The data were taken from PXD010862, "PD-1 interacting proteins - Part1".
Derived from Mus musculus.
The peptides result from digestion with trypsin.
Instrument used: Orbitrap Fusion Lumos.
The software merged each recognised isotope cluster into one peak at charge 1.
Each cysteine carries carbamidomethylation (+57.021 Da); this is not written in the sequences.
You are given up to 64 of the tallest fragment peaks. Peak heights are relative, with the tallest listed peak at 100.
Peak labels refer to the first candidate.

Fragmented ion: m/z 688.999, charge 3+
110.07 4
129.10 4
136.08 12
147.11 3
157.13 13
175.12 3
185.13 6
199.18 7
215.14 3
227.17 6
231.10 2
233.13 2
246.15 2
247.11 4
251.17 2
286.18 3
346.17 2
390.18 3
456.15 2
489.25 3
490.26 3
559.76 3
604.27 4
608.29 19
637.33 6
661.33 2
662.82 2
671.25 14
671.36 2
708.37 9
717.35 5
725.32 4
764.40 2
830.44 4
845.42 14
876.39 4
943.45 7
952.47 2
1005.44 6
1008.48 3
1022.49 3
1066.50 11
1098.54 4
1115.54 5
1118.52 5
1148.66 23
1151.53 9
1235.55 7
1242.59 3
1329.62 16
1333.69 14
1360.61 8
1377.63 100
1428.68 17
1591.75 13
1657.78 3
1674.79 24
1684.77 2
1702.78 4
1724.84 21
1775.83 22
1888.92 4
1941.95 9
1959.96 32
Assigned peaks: 136.08 = Y immonium, 1235.55 = b11, 943.45 = b9, 717.35 = y6, 604.27 = y5, 830.44 = y7, 489.25 = y4, 175.12 = y1, 246.15 = y2
Rank 1: RAEDGSVIDYELIDQDAR, highly likely, 90%
Modifications: none; Chemical formula: C86H137N25O34; Matched intensity: 8%; Cleavages seen: 7 of 17; Protein: Annexin A2 (Anxa2, P07356); Location: 179-196; Taxon: Mus musculus; Order not fixed by the main ion series: R1-D9, Y10-E11, Q15-D16